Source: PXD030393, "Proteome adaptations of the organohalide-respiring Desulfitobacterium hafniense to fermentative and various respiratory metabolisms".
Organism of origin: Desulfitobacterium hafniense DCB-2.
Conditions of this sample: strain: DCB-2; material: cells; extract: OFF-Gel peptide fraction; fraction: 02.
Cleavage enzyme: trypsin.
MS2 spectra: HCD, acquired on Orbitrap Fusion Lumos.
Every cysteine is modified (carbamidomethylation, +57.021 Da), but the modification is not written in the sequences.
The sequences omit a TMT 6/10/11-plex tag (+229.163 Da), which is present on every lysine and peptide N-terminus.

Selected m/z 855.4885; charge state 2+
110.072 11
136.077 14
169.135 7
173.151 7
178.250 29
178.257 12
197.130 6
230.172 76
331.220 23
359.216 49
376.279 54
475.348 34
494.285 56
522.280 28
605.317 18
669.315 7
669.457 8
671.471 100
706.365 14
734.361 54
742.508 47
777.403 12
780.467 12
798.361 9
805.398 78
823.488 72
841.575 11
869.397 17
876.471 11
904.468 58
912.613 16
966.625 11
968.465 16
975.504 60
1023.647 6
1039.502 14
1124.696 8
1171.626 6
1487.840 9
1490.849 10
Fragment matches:
- 136.08: imm Y
- 169.14: PV-CO internal
- 197.13: PV internal
- 230.17: whole tag
- 331.22: a1
- 359.22: b1
- 376.28: y1
- 475.35: y2
- 494.29: a2
- 522.28: b2
- 605.32: b3-CH4SO
- 669.32: b3
- 671.47: y4
- 734.36: b4-CH4SO
- 742.51: y5
- 798.36: b4
- 805.40: b5-CH4SO
- 823.49: prec-CH4SO++
- 841.58: y6
- 869.40: b5
- 904.47: b6-CH4SO
- 912.61: y7
- 968.47: b6
- 975.50: b7-CH4SO
- 1023.65: y8-H2O
- 1039.50: b7
- 1124.70: y9-CH4SO
- 1171.63: b9-CH4SO
Rank 1: EYM[Oxidation]EAVAPVVK
Chance of being right: 99%
Monoisotopic mass: 1708.9475 Da | Mass error: +8.7 ppm | Intensity explained: 87% | Backbone bonds with an ion: 9 of 10 | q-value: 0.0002 | Observed mass: 1708.962 Da | Residues whose order the peaks leave open: P8-V9